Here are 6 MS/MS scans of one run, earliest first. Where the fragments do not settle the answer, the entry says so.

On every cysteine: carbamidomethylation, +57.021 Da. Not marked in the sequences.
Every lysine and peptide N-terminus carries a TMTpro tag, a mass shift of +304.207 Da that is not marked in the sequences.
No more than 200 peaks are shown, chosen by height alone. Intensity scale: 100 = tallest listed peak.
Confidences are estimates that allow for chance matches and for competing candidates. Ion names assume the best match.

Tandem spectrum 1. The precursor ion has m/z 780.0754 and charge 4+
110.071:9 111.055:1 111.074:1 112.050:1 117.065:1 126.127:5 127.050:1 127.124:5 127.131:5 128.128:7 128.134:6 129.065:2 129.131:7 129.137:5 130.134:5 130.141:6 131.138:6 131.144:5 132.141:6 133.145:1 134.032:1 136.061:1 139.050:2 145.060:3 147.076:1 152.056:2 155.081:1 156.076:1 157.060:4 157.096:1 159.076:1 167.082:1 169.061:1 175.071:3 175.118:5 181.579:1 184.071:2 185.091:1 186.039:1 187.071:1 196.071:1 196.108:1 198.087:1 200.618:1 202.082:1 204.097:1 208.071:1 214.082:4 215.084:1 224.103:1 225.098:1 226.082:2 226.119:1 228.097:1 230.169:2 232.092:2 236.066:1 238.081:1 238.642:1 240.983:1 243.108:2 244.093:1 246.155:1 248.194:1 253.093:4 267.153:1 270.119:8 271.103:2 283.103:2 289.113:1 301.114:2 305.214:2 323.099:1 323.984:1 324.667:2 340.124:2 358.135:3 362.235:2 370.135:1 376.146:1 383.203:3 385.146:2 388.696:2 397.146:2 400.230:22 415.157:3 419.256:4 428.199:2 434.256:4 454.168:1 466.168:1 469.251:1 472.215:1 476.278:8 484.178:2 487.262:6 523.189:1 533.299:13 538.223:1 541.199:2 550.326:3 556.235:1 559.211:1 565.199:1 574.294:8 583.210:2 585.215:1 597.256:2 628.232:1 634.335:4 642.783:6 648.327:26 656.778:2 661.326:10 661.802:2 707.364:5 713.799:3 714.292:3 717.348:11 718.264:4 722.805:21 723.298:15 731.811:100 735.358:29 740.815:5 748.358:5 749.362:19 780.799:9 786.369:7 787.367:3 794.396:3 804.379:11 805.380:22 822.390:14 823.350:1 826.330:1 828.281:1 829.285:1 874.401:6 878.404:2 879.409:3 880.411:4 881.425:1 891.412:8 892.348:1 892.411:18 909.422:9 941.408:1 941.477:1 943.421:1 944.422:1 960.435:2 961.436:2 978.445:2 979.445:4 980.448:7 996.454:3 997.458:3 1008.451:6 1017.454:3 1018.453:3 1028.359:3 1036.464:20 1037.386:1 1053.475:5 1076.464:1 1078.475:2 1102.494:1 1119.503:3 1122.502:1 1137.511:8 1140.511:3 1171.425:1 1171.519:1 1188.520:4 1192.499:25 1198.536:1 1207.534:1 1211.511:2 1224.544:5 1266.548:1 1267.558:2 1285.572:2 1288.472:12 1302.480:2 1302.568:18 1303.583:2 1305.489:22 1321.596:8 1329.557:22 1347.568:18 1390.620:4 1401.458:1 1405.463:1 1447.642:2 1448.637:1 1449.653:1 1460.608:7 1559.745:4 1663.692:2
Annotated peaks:
175.118 y1 +R
246.155 y2 +A
400.230 y4 +PG
200.618 y4++
487.262 y5 +S
574.294 y6 +S
661.326 y7 +S
748.358 y8 +S
805.380 y9 +G
892.411 y10 +S
979.445 y11 +S
1036.464 y12 +G
1137.511 y13 +T
1224.544 y14 +S
1321.596 y15 +P
362.235 b1 +G
419.256 b2 +G
476.278 b3 +G
533.299 b4 +G
648.327 b5 +N[+0.9840]
383.203 y4-NH3
469.251 y5-H2O
874.401 y10-H2O
1018.453 y12-H2O
1119.503 y13-H2O
1390.620 y16-H2O
1447.642 y17-H2O
717.348 b6-H3PO4
804.379 b7-H3PO4
891.412 b8-H3PO4
978.445 b9-H3PO4
1122.502 b11-H3PO4
1266.548 b13-H3PO4
184.071 GSG-H2O internal
202.082 GSG internal
214.082 SSG-H2O internal
226.119 PGA internal
232.092 SSG internal
289.113 SGSG internal
305.214 whole tag
126.127 reporter
127.124 reporter
127.131 reporter
128.128 reporter
128.134 reporter
129.131 reporter
129.137 reporter
130.134 reporter
130.141 reporter
131.138 reporter
131.144 reporter
132.141 reporter
133.145 reporter
215.084 SSG-H2O internal M+1
1267.558 b13-H3PO4 M+1
1448.637 y17-H2O M+1
1449.653 y17-H2O M+2
Best hit: GGGGN[+0.9840]S[+79.9663]SSSGSGSGSGSGSPSTGSSGSSSSPGAR [probable, 90%]
Molecular formula: C107[13C]7H187N38[15N]2O60P
Share of listed intensity explained: 37%
Protein match: Aspartyl/asparaginyl beta-hydroxylase (Asph, Q8BSY0)
Measured neutral mass: 3116.272 Da

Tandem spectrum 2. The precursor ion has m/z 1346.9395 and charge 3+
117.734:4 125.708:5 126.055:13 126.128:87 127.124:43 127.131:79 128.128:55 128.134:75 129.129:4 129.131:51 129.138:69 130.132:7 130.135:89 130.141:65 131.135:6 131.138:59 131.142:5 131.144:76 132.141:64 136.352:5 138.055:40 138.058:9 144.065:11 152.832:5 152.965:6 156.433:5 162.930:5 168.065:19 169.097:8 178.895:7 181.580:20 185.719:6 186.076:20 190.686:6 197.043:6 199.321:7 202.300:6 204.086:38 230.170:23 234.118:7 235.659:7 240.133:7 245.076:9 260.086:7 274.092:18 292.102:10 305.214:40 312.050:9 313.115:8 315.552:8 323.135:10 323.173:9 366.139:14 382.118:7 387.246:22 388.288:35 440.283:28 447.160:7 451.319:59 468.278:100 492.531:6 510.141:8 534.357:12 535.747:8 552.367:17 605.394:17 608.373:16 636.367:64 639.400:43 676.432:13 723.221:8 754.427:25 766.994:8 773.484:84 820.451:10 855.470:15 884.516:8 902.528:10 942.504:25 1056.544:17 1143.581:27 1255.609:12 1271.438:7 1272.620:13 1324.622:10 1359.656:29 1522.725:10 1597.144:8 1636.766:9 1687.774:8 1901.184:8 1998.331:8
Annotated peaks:
451.319 y1 +K
552.367 y2 +T
639.400 y3 +S
754.427 y4 +D
855.470 y5 +T
942.504 y6 +S
1056.544 y7 +N
1143.581 y8 +S
1272.620 y9 +E
1359.656 y10 +S
1522.725 y11 +Y
1636.766 y12 +N
468.278 b1 +Y
636.367 b3 +PA
820.451 b5 +PS
1255.609 b10
534.357 y2-H2O
1324.622 b11-H2O
440.283 a1
608.373 a3
169.097 PA internal
305.214 whole tag
126.128 reporter
127.124 reporter
127.131 reporter
128.128 reporter
128.134 reporter
129.129 reporter
129.131 reporter
129.138 reporter
130.132 reporter
130.135 reporter
130.141 reporter
131.135 reporter
131.138 reporter
131.142 reporter
131.144 reporter
132.141 reporter
Best hit: YPAPSSSSSSSSSSSSSS[+79.9663]PSSVNYSESNSTDSTK with an M+1 precursor [unlikely, 25%]; YPAPSSSSSSSSS[+79.9663]SSSSSPSSVNYSESNSTDSTK with an M+1 precursor [unlikely, 5%]; YPAPSSSSSSS[+79.9663]SSSSSSSPSSVNYSESNSTDSTK with an M+1 precursor [unlikely, 5%]; YPAPSSSSSSSS[+79.9663]SSSSSSPSSVNYSESNSTDSTK with an M+1 precursor [unlikely, 5%]
The doubt is over which residue is modified.
Measured neutral mass: 4037.797 Da (M+1 peak)

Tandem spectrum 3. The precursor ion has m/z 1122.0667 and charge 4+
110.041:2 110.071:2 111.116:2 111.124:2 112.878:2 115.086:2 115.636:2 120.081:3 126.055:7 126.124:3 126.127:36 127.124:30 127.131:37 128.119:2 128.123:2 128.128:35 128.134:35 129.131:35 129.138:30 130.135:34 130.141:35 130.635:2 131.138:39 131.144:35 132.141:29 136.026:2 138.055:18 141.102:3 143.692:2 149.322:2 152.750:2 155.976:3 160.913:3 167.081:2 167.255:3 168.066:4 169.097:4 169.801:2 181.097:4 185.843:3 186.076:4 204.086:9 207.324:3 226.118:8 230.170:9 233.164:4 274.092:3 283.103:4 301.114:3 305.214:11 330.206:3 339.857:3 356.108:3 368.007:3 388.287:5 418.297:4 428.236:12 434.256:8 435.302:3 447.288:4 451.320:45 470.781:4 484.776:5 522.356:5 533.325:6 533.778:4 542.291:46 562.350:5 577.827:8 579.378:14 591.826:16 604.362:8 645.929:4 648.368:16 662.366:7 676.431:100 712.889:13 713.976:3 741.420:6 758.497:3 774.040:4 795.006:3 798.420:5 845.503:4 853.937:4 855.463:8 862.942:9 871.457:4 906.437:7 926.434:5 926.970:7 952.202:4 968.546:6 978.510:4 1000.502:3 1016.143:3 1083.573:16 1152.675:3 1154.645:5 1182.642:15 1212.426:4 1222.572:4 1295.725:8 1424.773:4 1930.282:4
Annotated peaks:
418.297 b1 +L
604.362 b3 +GE
741.420 b4 +H
855.463 b5 +N
428.236 b5++
968.546 b6 +I
484.776 b6++
1083.573 b7 +D
542.291 b7++
1182.642 b8 +V
591.826 b8++
1295.725 b9 +L
648.368 b9++
1424.773 b10 +E
712.889 b10++
798.420 b12++ +GN
862.942 b13++ +E
926.970 b14++ +Q
1000.502 b15++ +F
533.778 b7-NH3++
853.937 b13-H2O++
1154.645 a8
283.103 EGN-H2O internal
301.114 EGN internal
110.071 imm H
120.081 imm F
305.214 whole tag
126.124 reporter
126.127 reporter
127.124 reporter
127.131 reporter
128.123 reporter
128.128 reporter
128.134 reporter
129.131 reporter
129.138 reporter
130.135 reporter
130.141 reporter
131.138 reporter
131.144 reporter
132.141 reporter
Best hit: LGEHNIDVLEGNEQFINAAKIITHPNFNGNTLDND [probable, 90%]
Molecular formula: C184[13C]14H308N50[15N]4O64
Share of listed intensity explained: 62%
Protein match: Trypsin (P00761)
Measured neutral mass: 4484.238 Da
Cleavage: one end was not made by the enzyme

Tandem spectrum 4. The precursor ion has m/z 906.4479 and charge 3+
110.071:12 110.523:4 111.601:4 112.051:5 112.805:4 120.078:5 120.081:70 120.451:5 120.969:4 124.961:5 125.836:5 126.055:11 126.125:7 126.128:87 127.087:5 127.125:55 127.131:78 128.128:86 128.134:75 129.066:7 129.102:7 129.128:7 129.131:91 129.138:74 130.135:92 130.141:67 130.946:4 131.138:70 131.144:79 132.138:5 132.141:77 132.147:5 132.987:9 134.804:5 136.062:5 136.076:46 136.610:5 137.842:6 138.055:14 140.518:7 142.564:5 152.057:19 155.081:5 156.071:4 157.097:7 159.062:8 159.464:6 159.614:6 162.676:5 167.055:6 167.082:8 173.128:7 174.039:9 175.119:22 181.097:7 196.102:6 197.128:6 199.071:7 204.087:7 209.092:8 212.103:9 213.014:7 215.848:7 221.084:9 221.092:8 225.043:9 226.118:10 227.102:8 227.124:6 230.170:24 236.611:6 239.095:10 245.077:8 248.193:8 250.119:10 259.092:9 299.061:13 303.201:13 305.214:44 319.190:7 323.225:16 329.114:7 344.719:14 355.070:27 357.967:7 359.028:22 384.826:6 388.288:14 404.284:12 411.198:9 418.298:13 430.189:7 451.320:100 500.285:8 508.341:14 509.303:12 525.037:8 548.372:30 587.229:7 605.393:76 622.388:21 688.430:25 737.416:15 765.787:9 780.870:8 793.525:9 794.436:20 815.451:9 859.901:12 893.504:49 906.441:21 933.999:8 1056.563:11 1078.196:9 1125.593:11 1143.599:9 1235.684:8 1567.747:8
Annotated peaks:
451.320 y1 +K
508.341 y2 +G
605.393 y3 +P
303.201 y3++
509.303 b2 +GF
622.388 b3 +L
737.416 b4 +D
794.436 b5 +G
893.504 b6 +V
1056.563 b7 +Y
1143.599 b8 +S
688.430 y4-H3PO4
344.719 y4-H3PO4++
1125.593 b8-H2O
127.087 PG-CO internal
129.102 GV-CO internal
155.081 PG internal
157.097 GV internal
120.081 imm F
136.076 imm Y
305.214 whole tag
126.125 reporter
126.128 reporter
127.125 reporter
127.131 reporter
128.128 reporter
128.134 reporter
129.128 reporter
129.131 reporter
129.138 reporter
130.135 reporter
130.141 reporter
131.138 reporter
131.144 reporter
132.138 reporter
132.141 reporter
132.147 reporter
Best hit: GFLDGVYSFEYYPST[+79.9663]PGK with an M+2 precursor [probable, 95%]
Molecular formula: C113[13C]14H182N21[15N]4O38P
Share of listed intensity explained: 68%
Protein match: Filamin-B (Flnb, Q80X90)
Measured neutral mass: 2716.322 Da (M+2 peak)

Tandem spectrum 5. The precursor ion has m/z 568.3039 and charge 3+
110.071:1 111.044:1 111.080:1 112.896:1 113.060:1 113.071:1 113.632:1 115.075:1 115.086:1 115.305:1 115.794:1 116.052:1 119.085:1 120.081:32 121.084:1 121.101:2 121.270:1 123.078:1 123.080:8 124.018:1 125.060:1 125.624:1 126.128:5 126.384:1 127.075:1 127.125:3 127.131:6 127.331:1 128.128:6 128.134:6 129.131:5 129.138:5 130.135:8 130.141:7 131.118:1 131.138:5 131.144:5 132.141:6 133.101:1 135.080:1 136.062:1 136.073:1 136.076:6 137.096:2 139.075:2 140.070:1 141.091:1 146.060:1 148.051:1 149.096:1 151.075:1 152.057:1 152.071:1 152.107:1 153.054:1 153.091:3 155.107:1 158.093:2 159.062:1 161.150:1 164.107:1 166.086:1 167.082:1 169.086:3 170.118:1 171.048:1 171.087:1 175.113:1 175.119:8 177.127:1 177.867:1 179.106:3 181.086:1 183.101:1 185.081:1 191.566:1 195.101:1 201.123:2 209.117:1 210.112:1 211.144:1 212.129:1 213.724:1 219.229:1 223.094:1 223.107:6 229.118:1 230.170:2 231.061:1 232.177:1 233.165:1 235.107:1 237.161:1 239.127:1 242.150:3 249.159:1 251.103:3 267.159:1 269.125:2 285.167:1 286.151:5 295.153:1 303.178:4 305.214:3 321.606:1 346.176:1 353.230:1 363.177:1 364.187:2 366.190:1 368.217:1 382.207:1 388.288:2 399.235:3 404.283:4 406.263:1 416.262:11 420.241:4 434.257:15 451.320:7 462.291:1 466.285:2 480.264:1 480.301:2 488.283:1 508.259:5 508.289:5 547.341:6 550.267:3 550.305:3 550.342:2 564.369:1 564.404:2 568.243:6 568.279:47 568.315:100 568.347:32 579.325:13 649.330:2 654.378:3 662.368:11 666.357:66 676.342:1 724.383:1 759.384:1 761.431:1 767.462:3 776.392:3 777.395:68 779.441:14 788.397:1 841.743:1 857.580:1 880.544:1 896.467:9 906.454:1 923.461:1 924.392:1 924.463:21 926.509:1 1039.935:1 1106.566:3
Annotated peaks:
175.119 y1 +R
303.178 y2 +Q
416.262 y3 +L
579.325 y4 +Y
666.357 y5 +S
779.441 y6 +I
926.509 y7 +F
434.257 b1 +E
547.341 b2 +L
662.368 b3 +N[+0.9840]
777.395 b4 +D
924.463 b5 +F
158.093 y1-NH3
285.167 y2-H2O
286.151 y2-NH3
399.235 y3-NH3
649.330 y5-NH3
761.431 y6-H2O
759.384 b4-H2O
906.454 b5-H2O
1106.566 b7-H2O
406.263 a1
896.467 a5
201.123 IS internal
223.107 SY-CO internal
229.118 LN[+0.9840] internal
231.061 N[+0.9840]D internal
242.150 LQ internal
251.103 SY internal
346.176 ISY-H2O internal
364.187 ISY internal
120.081 imm F
136.076 imm Y
305.214 whole tag
126.128 reporter
127.125 reporter
127.131 reporter
128.128 reporter
128.134 reporter
129.131 reporter
129.138 reporter
130.135 reporter
130.141 reporter
131.138 reporter
131.144 reporter
132.141 reporter
121.084 imm F M+1
Best hit: ELN[+0.9840]DFISYLQR [confident, 99%]
Molecular formula: C71[13C]7H120N16[15N]2O24
Share of listed intensity explained: 54%
Protein match: Protein disulfide-isomerase A3 (Pdia3, P27773)
Measured neutral mass: 1701.890 Da

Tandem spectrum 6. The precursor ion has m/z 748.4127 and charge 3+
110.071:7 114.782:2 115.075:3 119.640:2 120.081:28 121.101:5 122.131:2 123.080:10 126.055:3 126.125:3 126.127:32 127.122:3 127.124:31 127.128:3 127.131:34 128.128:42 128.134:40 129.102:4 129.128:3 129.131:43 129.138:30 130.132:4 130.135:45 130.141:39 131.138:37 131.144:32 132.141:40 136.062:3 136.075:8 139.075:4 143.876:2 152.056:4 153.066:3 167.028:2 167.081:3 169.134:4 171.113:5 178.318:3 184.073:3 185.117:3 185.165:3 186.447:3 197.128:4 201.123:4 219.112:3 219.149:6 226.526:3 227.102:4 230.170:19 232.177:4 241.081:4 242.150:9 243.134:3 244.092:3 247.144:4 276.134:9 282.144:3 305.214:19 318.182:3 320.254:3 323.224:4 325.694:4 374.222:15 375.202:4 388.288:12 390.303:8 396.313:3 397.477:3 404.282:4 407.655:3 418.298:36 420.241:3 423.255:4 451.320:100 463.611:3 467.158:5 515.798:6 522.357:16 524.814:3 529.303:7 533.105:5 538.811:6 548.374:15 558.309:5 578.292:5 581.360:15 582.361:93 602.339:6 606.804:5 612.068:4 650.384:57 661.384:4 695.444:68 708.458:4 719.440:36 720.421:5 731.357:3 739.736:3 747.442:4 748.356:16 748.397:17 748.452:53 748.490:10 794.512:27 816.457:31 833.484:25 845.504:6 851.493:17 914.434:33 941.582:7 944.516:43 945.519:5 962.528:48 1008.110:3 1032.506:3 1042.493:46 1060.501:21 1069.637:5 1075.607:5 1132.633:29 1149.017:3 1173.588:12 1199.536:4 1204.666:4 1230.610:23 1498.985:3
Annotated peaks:
451.320 y1 +K
582.361 y2 +M
695.444 y3 +L
794.512 y4 +V
941.582 y5 +F
1069.637 y7 +GA
418.298 b1 +L
581.360 b2 +Y
1060.501 b6
1173.588 b7 +I
1230.610 b8 +G
650.384 b3-H3PO4
914.434 b5-H2O
962.528 b6-H3PO4
1042.493 b6-H2O
1075.607 b7-H3PO4
1132.633 b8-H3PO4
390.303 a1
1032.506 a6
171.113 IG internal
219.112 AF internal
219.149 FV-CO internal
242.150 QI internal
247.144 FV internal
276.134 GAF internal
318.182 AFV internal
375.202 GAFV internal
120.081 imm F
136.075 imm Y
305.214 whole tag
126.125 reporter
126.127 reporter
127.122 reporter
127.124 reporter
127.128 reporter
127.131 reporter
128.128 reporter
128.134 reporter
129.128 reporter
129.131 reporter
129.138 reporter
130.132 reporter
130.135 reporter
130.141 reporter
131.138 reporter
131.144 reporter
132.141 reporter
Best hit: LYS[+79.9663]PSQIGAFVLMK with an M+1 precursor [confident, 99%]
Molecular formula: C89[13C]14H167N18[15N]4O28PS
Share of listed intensity explained: 68%
Protein match: Stress-70 protein, mitochondrial (Hspa9, P38647)
Measured neutral mass: 2242.216 Da (M+1 peak)

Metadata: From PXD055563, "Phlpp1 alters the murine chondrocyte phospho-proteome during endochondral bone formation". The specimen is from Mus musculus. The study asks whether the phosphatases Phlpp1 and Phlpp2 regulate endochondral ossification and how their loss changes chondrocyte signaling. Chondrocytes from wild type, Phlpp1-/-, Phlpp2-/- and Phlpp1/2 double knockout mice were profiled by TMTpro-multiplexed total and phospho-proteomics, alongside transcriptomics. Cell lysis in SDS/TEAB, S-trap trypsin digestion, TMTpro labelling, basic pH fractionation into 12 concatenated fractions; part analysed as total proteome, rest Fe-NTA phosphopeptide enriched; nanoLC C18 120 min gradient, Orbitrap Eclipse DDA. Conditions of this sample: material: chondrocytes; extract: phosphopeptide enriched (Fe-NTA); fraction: 05. The protease here was trypsin.